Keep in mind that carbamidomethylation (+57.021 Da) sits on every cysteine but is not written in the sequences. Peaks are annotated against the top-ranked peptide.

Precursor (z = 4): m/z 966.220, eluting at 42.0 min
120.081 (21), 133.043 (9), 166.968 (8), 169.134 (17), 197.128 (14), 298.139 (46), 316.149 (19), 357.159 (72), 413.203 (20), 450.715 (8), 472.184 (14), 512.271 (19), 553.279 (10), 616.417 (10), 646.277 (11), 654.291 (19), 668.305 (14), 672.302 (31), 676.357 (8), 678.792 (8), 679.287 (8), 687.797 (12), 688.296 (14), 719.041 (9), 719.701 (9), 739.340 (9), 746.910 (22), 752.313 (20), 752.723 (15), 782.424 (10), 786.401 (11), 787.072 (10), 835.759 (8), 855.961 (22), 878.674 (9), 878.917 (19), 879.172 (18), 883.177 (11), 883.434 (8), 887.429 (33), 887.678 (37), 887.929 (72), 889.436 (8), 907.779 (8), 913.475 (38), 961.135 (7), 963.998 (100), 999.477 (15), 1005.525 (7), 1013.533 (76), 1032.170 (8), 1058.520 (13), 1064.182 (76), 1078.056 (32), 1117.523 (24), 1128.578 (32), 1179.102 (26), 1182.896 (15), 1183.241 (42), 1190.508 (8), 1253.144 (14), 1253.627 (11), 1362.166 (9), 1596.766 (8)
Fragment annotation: 616.417 -> y5+, 746.910 -> y13++, 782.424 -> y14++ +A, 855.961 -> y15++ +F, 913.475 -> y16++ +D, 963.998 -> y17++ +T, 1013.533 -> y18++ +V, 1078.056 -> y19++ +E, 719.041 -> y19+++, 1128.578 -> y20++ +T, 752.723 -> y20+++, 1179.102 -> y21++ +T, 786.401 -> y21+++, 907.779 -> y24+++ +GCF, 1064.182 -> y29+++, 1117.523 -> y30+++ +C, 1182.896 -> y32+++ +PV, 887.429 -> y32++++, 316.149 -> b3+ +DSL, 413.203 -> b4+ +P, 512.271 -> b5+ +V, 672.302 -> b6+ +C, 298.139 -> b3-H2O+, 654.291 -> b6-H2O+, 169.134 -> int. PV-CO, 197.128 -> int. PV, 357.159 -> int. PVC, 472.184 -> int. CPVD, 553.279 -> int. PVCPV, 668.305 -> int. PVCPVD, 120.081 -> immonium F, 133.043 -> immonium C(cam), 887.678 -> y32++++ isotope, 887.929 -> y32++++ 2nd isotope, 1183.241 -> y32+++ isotope
Assignment: DSLPVCPVDASGCFTTEVTDFAGQYVKDADKSIIR (very likely)
Mods: only the fixed ones
Elemental formula: C167H261N43O58S2
From protein: Isoleucine--tRNA ligase, cytoplasmic (IARS1, P41252)
Neutral mass: 3860.851 Da
Residues whose order the peaks leave open: D1-L3, P7-S11, G12-F14, G23-D30, K31-R35

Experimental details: Species of origin: Homo sapiens. Experimental condition: clinical group: histologically normal; time: fetal; material: ovary; extract: basic reversed-phase peptide fractionation; method: basic reversed-phase fractionation, LTQ Orbitrap Velos; fraction: 21. Digestion was done with trypsin. Fragmentation by HCD.